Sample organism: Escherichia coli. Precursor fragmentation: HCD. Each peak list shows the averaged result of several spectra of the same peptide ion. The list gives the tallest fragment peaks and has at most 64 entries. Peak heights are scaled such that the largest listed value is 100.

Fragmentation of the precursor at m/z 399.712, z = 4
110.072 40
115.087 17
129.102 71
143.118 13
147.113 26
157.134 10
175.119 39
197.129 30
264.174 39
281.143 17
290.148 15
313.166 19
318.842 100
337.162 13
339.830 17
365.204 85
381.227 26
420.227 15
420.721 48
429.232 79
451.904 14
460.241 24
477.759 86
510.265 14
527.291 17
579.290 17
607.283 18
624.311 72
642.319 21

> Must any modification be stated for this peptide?
Modifications to report: none.

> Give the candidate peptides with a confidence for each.
EIRENPQSDRVPR (confidence 99%)

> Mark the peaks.
175.12 is y1 | 197.13 is internal VP | 264.17 is y4(2+) | 318.84 is y8(3+) | 365.20 is y6(2+) | 381.23 is b3-18 | 420.23 is y7-18(2+) | 420.72 is y7-17(2+) | 429.23 is y7(2+) | 451.90 is y11(3+) | 477.76 is y8(2+) | 510.27 is b4-18 | 624.31 is b5-18 | 642.32 is b5

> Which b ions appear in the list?
b5.

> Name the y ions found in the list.
y1, y4, y6, y7, y8 and y11.